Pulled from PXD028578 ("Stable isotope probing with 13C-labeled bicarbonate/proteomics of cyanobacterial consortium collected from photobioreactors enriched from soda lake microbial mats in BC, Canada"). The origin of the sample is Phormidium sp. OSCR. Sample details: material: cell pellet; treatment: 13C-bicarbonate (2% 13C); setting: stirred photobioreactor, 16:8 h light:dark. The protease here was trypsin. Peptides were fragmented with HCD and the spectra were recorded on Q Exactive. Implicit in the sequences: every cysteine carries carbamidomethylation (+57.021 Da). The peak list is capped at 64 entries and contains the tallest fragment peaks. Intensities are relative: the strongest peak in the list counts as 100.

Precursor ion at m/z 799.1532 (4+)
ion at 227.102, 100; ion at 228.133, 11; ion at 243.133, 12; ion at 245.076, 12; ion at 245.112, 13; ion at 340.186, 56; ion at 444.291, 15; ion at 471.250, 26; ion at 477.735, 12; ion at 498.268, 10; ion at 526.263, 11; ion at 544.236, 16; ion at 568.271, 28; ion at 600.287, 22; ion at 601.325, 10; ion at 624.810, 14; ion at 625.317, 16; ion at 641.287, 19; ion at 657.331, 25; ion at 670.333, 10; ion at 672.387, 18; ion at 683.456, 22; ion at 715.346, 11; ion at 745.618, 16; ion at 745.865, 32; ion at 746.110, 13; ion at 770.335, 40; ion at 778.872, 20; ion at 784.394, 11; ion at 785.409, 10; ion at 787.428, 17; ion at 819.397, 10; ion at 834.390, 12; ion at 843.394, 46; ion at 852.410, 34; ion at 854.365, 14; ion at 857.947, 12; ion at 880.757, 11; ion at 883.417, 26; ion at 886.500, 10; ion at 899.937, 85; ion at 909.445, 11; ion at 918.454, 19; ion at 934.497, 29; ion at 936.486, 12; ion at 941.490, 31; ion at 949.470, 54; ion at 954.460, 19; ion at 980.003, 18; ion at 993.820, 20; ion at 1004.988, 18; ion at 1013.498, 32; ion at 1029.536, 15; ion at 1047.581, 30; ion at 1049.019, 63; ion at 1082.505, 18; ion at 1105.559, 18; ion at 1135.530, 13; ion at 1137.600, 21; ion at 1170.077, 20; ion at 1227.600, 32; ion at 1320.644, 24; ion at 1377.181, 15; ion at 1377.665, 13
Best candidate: ITPELWDEIAQVIEQN(deam)EKDGYYLNRR [0.85]; or ITPELWDEIAQVIEQ(deam)NEKDGYYLNRR [0.15]
The site of the modification is ambiguous.
Precursor error: +3.4 ppm
Share of listed intensity explained: 64%
Bonds covered: 14 of 25
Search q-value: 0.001
What each peak is (top candidate):
227.102 int(PE)
228.133 int(QV)
243.133 int(EL)
245.076 int(DE)
340.186 int(PEL)
471.250 y7++
526.263 int(PELW)
544.236 int(ELWD)
600.287 y14+++
641.287 int(PELWD)
657.331 y10++
745.618 y24++++
745.865 y24++++ M+1
746.110 y24++++ M+2
770.335 int(PELWDE)
778.872 y12++
834.390 y13-H2O++
843.394 y13++
880.757 y21+++
899.937 y14++
918.454 y22+++
941.490 y7
949.470 y15++
993.820 y24+++
1004.988 y16-NH3++
1013.498 y16++
1049.019 y17++
1105.559 y18++
1170.077 y19++
1227.600 y20++
1320.644 y21++
1377.181 y22++